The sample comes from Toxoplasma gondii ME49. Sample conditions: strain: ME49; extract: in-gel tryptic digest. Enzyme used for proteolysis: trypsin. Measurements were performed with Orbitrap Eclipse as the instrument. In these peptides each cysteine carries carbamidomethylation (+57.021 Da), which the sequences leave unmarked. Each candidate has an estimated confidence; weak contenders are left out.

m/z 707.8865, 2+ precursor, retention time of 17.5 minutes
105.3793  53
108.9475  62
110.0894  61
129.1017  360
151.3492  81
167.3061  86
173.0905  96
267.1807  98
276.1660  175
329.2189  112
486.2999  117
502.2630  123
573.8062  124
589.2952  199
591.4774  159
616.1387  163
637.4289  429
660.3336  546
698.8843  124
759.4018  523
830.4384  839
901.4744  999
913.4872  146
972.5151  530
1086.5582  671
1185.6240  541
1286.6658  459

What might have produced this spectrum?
{"KTVNAAAVASPETR": "confident"}

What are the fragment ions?
| m/z | ion |
|---|---|
| 901.4744 | y9 |
| 830.4384 | y8 |
| 1086.5582 | y11 |
| 660.3336 | y6 |
| 1185.6240 | y12 |
| 972.5151 | y10 |
| 759.4018 | y7 |
| 1286.6658 | y13 |
| 589.2952 | y5 |
| 276.1660 | y2 |
| 698.8843 | parent-H2O++ |
| 502.2630 | y4 |
| 329.2189 | b3 |

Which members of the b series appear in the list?
b3.

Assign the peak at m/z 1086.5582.
For m/z 1086.5582, the assignment is y11: the last 11 residues (NAAAVASPETR), charge 1+.